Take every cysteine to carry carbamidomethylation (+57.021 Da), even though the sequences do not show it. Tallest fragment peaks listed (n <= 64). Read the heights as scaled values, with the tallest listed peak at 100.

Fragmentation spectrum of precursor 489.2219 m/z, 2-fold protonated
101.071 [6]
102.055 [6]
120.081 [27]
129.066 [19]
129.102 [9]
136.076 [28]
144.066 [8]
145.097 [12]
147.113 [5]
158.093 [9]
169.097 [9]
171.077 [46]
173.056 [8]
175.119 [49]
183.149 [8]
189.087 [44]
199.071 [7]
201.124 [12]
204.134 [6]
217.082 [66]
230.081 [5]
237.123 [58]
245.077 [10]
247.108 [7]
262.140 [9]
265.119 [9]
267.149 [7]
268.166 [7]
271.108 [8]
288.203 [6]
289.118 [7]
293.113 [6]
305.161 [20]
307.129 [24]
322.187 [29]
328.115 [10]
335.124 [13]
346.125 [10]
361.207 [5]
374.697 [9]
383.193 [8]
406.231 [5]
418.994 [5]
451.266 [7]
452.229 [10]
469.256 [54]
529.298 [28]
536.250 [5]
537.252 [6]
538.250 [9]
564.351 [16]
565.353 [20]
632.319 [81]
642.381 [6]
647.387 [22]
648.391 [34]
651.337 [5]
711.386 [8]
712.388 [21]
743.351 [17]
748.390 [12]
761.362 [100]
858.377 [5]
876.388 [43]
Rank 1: TDEYFFR [very strong]
Modified residues: none; Chemical formula: C46H60N10O14; Calculated mass: 976.4290 Da; Precursor mass error: +0.2 ppm; Cleavages seen: 6 of 6; Neutral mass: 976.429 Da
Identified fragments:
ion	m/z
y5	761.362
y4	632.319
b2	217.082
y3	469.256
y1	175.119
a2	189.087
y6	876.388
y2	322.187
imm. Y	136.076
imm. F	120.081
y2-NH3	305.161
y5-H2O	743.351
b3	346.125
y3-NH3	452.229
int(DE)	245.077
b3-H2O	328.115
y1-NH3	158.093
int(EY-CO)	265.119
b2-H2O	199.071
imm. E	102.055
int(EY)	293.113
y6-H2O	858.377

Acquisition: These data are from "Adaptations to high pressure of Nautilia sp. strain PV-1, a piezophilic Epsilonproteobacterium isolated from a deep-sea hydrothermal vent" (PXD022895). Source organism: Nautilia sp. PV-1. Cells lysed in Laemmli buffer with sonication and urea, SDS-PAGE gel bands trypsin-digested, peptides desalted on a precolumn and separated on a 75 µm nano column; label-free spectral counting on Q Exactive HF with nanoelectrospray. Recorded for this sample: strain: PV-1; material: cells; genome: NZ_CP026530. Proteins were proteolysed with trypsin. Instrument of acquisition: Q Exactive HF.